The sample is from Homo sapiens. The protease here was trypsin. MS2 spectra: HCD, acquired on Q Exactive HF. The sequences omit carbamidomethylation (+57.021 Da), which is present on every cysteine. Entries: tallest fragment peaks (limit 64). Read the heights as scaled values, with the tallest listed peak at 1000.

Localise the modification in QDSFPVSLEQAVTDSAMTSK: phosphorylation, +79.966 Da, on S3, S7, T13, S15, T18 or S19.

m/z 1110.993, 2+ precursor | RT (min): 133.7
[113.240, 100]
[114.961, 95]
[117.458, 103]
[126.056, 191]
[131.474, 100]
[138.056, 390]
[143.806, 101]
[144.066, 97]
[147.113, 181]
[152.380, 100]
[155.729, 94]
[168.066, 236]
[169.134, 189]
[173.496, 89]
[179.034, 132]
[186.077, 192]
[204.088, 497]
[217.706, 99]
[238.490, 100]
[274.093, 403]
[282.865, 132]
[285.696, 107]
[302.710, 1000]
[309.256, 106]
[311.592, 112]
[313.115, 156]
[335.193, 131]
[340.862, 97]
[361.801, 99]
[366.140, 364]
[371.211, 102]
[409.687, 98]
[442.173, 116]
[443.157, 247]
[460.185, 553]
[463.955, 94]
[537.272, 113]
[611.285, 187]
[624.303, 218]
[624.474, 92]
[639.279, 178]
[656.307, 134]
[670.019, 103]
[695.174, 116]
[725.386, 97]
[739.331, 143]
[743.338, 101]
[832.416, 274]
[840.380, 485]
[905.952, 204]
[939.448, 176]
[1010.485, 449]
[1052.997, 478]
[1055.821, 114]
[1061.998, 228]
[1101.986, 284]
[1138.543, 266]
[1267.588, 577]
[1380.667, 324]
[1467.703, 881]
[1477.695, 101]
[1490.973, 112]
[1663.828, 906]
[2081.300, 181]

The ions y(16)^2+ at 832.416, y(14) at 1467.703 and y(16) at 1663.828 fit S3 and not S7. Localization to S3 is in line with y(12) at 1267.588, y(14) at 1467.703 and y(16) at 1663.828; localization to T13 is not. The ions y(12) at 1267.588, y(14) at 1467.703 and y(16) at 1663.828 fit S3 and not S15. S3 is the modified position, so the peptide reads QDS(ph)FPVSLEQAVTDSAMTSK.

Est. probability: 99%
Peak assignments: 147.113: y(1) | 313.115: b(3)-H3PO4 | 335.193: y(3) | 460.185: b(4)-H3PO4 | 537.272: y(5) | 624.303: y(6) | 656.307: b(6)-H3PO4 | 739.331: y(7) | 743.338: b(7)-H3PO4 | 832.416: y(16)^2+ | 840.380: y(8) | 905.952: y(17)^2+ | 939.448: y(9) | 1010.485: y(10) | 1061.998: parent-H3PO4^2+ | 1101.986: parent-H2O^2+ | 1138.543: y(11) | 1267.588: y(12) | 1380.667: y(13) | 1467.703: y(14) | 1663.828: y(16)